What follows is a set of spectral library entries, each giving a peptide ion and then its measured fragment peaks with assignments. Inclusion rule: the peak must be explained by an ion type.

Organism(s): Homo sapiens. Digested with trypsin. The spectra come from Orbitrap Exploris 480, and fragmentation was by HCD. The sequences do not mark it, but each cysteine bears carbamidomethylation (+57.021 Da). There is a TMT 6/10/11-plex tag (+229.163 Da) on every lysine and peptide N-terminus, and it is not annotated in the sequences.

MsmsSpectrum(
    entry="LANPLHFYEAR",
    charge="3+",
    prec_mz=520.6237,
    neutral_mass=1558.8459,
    mass_to_charge=[110.071, 112.087, 120.081, 136.076, 158.093, 175.119, 230.170, 246.156, 257.139, 285.134, 315.260, 343.254, 411.697, 414.292, 438.268, 500.339, 528.334, 538.262, 625.388, 685.330, 710.479, 738.472, 822.388],
    intensity=[66, 4, 28, 13, 6, 15, 36, 17, 5, 8, 4, 11, 5, 18, 3, 8, 100, 11, 9, 29, 8, 14, 26],
    assignment=["Imm-H", "Imm-R-NH3", "Imm-F", "Imm-Y", "y(1)-NH3", "y(1)", "intact tag", "y(2)", "int HF-CO", "int HF", "a(1)", "b(1)", "y(6) 2+", "b(2)", "b(6) 2+", "a(3)", "b(3)", "y(4)", "b(4)", "y(5)", "a(5)", "b(5)", "y(6)"]
)
How sure: 99%